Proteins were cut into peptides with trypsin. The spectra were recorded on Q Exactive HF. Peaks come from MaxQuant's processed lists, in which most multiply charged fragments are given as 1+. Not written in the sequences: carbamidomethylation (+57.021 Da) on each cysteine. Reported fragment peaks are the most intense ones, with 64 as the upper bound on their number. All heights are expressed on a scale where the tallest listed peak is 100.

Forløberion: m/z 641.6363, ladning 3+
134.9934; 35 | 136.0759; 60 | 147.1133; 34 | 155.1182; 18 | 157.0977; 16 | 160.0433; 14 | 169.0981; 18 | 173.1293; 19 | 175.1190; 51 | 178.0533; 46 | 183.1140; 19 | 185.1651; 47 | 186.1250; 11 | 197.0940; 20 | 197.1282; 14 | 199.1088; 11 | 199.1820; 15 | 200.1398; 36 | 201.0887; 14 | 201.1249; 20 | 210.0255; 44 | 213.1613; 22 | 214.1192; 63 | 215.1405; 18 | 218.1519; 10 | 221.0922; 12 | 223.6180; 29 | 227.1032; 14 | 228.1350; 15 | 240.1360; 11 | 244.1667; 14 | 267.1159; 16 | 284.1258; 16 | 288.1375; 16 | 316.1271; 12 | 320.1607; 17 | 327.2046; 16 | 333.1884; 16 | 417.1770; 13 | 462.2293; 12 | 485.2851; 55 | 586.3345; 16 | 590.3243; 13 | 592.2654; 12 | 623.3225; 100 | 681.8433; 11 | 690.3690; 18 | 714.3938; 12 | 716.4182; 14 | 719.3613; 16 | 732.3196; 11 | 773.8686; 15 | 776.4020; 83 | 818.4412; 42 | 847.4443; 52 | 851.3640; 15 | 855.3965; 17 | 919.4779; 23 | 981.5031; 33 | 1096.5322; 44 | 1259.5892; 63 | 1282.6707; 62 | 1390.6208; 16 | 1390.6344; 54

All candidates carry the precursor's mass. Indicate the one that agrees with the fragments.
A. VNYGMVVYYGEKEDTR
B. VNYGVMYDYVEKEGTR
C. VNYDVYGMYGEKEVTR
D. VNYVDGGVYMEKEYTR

Choice B (VNYGVMYDYVEKEGTR).

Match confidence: confident
Peak annotations: {"imm. Y": 136.0759, "y1": 175.1190, "a2": 186.1250, "b2-NH3": 197.0940, "b2": 214.1192, "int. GVM": 288.1375, "int. YGV": 320.1607, "y3": 333.1884, "b4-NH3": 417.1770, "y4": 462.2293, "y5": 590.3243, "y6": 719.3613, "y13 2+": 773.8686, "y7": 818.4412, "y14 2+": 855.3965, "y8": 981.5031, "y9": 1096.5322, "y10": 1259.5892, "y11": 1390.6344}